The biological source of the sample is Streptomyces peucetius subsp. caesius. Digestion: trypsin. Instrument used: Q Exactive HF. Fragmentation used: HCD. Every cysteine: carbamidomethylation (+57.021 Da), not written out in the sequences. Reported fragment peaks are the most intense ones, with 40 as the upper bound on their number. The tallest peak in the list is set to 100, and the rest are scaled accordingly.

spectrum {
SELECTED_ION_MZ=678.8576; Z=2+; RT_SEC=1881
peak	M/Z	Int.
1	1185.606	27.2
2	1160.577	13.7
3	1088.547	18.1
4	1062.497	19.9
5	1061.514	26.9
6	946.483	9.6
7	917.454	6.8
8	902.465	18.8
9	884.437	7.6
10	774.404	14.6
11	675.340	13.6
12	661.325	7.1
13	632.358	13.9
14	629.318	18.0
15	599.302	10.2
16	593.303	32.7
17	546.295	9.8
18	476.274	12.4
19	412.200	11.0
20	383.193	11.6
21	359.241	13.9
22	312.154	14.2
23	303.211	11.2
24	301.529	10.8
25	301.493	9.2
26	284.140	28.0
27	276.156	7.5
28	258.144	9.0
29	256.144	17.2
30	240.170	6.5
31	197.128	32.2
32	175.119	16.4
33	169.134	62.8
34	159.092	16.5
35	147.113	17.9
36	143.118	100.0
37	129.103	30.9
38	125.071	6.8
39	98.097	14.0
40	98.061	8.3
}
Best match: VPVDANEGVSIEK (confidence 0.99)
Precursor mass error: +5.4 ppm; Share of listed intensity explained: 38%; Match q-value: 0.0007; Neutral mass: 1355.701 Da
Peak identities: y1-H2O 129.103, y1 147.113, a2 169.134, b2 197.128, y2-H2O 258.144, y2 276.156, int PVD 312.154, int PVDA 383.193, y4 476.274, y12++ 629.318, y6 632.358, y9 946.483, y10 1061.514, y11 1160.577